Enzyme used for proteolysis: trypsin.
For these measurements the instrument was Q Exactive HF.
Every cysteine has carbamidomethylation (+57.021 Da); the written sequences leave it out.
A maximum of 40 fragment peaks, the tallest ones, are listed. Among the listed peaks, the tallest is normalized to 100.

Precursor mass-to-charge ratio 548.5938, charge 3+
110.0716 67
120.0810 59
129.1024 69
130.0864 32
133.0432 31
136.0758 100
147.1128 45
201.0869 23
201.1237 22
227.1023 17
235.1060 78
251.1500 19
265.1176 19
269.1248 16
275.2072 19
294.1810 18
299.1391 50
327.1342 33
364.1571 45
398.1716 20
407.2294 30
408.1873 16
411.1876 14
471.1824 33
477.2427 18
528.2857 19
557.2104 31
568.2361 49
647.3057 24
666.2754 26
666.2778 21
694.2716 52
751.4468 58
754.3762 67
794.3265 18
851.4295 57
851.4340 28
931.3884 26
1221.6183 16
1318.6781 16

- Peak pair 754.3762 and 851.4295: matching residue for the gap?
  Observed difference: 97.0533. Matching residue: proline (P). Residue mass: 97.0528.

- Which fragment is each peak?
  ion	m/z
y1 +K	147.1128
y2 +F	294.1810
y4 +SF	528.2857
y6 +PE	754.3762
y7 +P	851.4295
b5	557.2104
b6 +H	694.2716
y1-H2O	129.1024
y1-NH3	130.0864
a6	666.2778
int PPES	411.1876
immonium H	110.0716
immonium F	120.0810
immonium C(cam)	133.0432

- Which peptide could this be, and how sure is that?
  TSCHAHVPPESFFK
Estimated probability: 0.99

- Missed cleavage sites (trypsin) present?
  Zero missed sites.

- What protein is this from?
  Mucin-2 (Fcgbp, E9Q9C6), residues 1470 to 1483.